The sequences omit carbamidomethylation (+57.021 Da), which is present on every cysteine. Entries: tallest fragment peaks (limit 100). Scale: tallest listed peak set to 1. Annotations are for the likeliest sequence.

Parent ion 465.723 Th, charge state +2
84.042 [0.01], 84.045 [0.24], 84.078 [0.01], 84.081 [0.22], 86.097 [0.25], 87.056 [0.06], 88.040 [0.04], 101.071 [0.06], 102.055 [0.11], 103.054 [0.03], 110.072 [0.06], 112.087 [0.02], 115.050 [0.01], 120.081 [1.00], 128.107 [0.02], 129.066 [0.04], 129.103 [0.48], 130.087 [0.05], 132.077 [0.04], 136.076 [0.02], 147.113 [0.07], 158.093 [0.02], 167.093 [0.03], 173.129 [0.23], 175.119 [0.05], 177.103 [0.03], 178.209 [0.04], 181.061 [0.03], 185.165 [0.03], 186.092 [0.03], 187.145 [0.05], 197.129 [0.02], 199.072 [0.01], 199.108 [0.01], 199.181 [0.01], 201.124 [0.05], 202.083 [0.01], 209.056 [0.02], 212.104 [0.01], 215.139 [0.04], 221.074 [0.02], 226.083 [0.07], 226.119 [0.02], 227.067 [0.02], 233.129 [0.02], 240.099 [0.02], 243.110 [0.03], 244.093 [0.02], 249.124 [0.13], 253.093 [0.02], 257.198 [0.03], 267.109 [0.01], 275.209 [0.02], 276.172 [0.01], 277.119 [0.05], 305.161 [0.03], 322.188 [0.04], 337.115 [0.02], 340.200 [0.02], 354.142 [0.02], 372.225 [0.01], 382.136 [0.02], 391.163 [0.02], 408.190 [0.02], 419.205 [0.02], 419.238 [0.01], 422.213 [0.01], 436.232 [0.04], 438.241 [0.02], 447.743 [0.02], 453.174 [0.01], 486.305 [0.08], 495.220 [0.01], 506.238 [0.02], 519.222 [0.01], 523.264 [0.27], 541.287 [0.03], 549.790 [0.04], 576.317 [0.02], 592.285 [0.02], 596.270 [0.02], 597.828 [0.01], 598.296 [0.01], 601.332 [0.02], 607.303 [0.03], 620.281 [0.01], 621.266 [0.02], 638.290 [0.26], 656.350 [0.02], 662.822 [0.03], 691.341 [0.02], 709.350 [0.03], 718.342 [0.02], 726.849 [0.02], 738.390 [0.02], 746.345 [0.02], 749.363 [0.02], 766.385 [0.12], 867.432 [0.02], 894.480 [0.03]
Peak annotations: N immonium (87.056); R-NH3 immonium (112.087); F immonium (120.081); y1-NH3 (158.093); y1 (175.119); y2-NH3 (305.161); y2 (322.188); b3 (408.190); y3-NH3 (419.205); y3 (436.232); b4 (495.220); y4-NH3 (506.238); y4 (523.264)
Top candidate: [Acetyl]-FFASNFR
Confidence: probable
Formula: C45H59N11O11 | Matched intensity: 28% | Bonds covered: 4 of 6 | Precursor neutral mass: 929.431 Da

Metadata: In terms of species, the sample is from Borreliella burgdorferi. Sample details: run type: fraction series; strain: B31-5A4; extract: total proteome, high pH reversed-phase fractionation; fraction: fraction 11.